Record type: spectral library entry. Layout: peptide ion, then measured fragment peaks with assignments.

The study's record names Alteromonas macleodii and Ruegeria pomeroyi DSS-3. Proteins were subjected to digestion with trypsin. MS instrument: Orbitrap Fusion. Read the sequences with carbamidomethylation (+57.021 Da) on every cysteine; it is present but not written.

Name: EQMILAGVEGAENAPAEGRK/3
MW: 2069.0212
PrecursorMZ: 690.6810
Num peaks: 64
157.097 13 int(GV)
157.133 24 int(LA-CO)
171.149 12
173.092 12 int(AE-CO)
173.128 82
175.119 42
183.076 21 int(AE-H2O)
185.128 27 int(LA)
199.180 18
200.103 51
201.088 21 int(AE)
201.123 42
212.102 20
216.098 18 int(EN-CO)
217.136 36 int(MI-CO)
240.097 89 b2-H2O
241.081 17 b2-NH3
242.149 30 int(LAG)
244.092 14 int(EN)
245.131 16 int(MI)
258.108 85 b2
295.139 23
313.223 15
329.185 14 y6(2+)
343.148 16
345.140 18
357.175 12 int(AGVE)
360.234 27 y3
371.138 95 b3-H2O
389.150 23 b3
456.226 23
484.223 35 b4-H2O
529.269 14
550.280 20 y11(2+)
597.294 15
601.300 15
614.798 23 y12(2+)
630.389 20
657.367 100 y6
692.842 40 y14(2+)
715.359 13
728.380 50
728.863 43
767.455 19
784.905 39 y16(2+)
785.408 42 y16(2+) 13C
786.387 64
841.952 12
842.449 48 b8
899.461 23
907.464 15
965.465 16
971.469 32 b9
972.486 22
1028.516 19 b10
1042.526 15 y10
1080.497 32
1099.553 51 b11
1157.563 20
1179.561 31
1211.572 14 b12-NH3
1228.593 67 b12
1329.647 23
1384.681 16 y14
Match probability: 99%

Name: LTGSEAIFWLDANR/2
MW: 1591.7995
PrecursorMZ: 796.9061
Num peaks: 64
155.082 10
159.076 14 int(TG)
159.091 25 immonium W
171.112 24
175.119 58 y1
183.149 8
185.165 21
187.144 34 a2
197.128 19 b2-H2O
201.087 8
201.123 16
207.112 6
213.087 9
213.160 22
215.139 21 b2
227.103 7
228.134 16
229.100 6
233.128 17
242.151 6
254.150 18 b3-H2O
261.123 8
270.108 25
271.141 7
312.154 6
345.140 9 int(GSEA)
360.198 50 y3
428.177 16
446.188 7
447.189 9
475.226 16 y4
529.346 18
541.258 7 b6-H2O
559.271 20 b6
588.308 36 y5
598.298 7
669.331 6
672.349 7 b7
726.360 6
734.358 74
758.362 6
773.419 9
774.390 57 y6
804.339 9
825.429 8
830.435 7
849.380 8
861.395 7
888.444 7
889.455 17
904.447 6
916.946 6
920.441 9
921.457 100 y7
974.931 7
976.426 7
1011.494 9
1034.541 54 y8
1105.573 33 y9
1180.553 22
1208.605 7
1234.616 21 y10
1378.680 51 y12
1479.736 9 y13
Match probability: 99%

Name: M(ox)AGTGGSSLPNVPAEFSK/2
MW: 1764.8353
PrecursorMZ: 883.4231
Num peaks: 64
155.081 5 b2-CH4SO
159.076 2 int(GT)
169.096 4 int(PA)
191.085 17 a2
212.103 10 b3-CH4SO
219.079 25 b2
234.144 9 y2
246.181 3
261.160 2
276.101 6 b3
298.139 10 int(PAE)
302.134 4
311.171 9 int(PNV)
313.151 2 b4-CH4SO
349.152 2 a4
352.160 2
359.138 6 b4-H2O
370.170 2 b5-CH4SO
377.148 6 b4
381.213 13 y3
416.159 3 b5-H2O
417.217 3
427.193 3 b6-CH4SO
445.208 8 int(PAEF)
473.180 4 b6-H2O
510.256 7 y4
514.225 3 b7-CH4SO
524.246 3
532.234 5
542.258 3
550.249 3
560.206 3 b7-H2O
580.309 2
581.291 4 y5
583.243 2
595.285 2
608.304 5 int(PNVPAE)
629.227 4
647.237 4
660.332 6 y6-H2O
678.344 100 y6
696.327 6
714.337 4 b9-CH4SO
742.314 6
750.344 3
755.373 4
760.324 7 b9-H2O
777.413 8 y7
891.458 3 y8
970.502 2 y9-H2O
971.478 4 y9-NH3
988.507 71 y9
1024.502 3 b12-CH4SO
1070.494 3 b12-H2O
1088.502 2 b12
1101.590 8 y10
1188.630 7 y11
1275.653 4 y12
1332.680 5 y13
1389.699 12 y14
1490.750 5 y15
1517.776 3
1518.787 3
1547.760 4 y16
Match probability: 99%